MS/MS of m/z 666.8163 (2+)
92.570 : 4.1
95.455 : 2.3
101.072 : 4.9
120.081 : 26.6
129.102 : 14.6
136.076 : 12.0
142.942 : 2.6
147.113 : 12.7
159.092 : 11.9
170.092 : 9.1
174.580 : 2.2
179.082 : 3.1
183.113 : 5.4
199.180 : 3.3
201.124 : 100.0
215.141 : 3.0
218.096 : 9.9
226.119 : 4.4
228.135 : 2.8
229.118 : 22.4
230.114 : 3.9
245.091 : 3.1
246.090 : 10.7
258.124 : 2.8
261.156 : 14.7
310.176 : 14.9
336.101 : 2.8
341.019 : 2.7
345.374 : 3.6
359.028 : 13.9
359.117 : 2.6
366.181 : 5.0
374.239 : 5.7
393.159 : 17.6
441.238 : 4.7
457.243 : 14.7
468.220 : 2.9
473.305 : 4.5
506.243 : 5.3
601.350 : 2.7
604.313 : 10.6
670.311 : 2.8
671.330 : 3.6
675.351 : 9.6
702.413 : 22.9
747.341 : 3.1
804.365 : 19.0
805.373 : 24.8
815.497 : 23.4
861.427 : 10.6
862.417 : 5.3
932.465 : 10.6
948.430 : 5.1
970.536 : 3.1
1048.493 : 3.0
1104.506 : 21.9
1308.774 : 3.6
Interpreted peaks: 120.081 = imm F; 129.102 = y1-H2O; 136.076 = imm Y; 147.113 = y1; 159.092 = imm W; 201.124 = a2; 229.118 = b2; 258.124 = int. AW; 310.176 = y2; 366.181 = int. AFF; 457.243 = y3; 604.313 = y4; 675.351 = y5; 861.427 = y6; 932.465 = y7; 1104.506 = y9
Hits:
  DLGDAWAFFYK | confident, 99%
PTMs: none
Calculated monoisotopic mass: 1331.6186 Da
Species: Homo sapiens
Neutral mass: 1331.618 Da
Order not shown by the fragments: D1-L2, G3-D4

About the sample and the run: Sample species: Homo sapiens. Sample conditions: run type: fraction series; strain: Hep3B; material: cells; health: hepatocellular carcinoma; method: Q Exactive, data-dependent LC-MS/MS; fraction: fraction 14. Fragmentation type: HCD.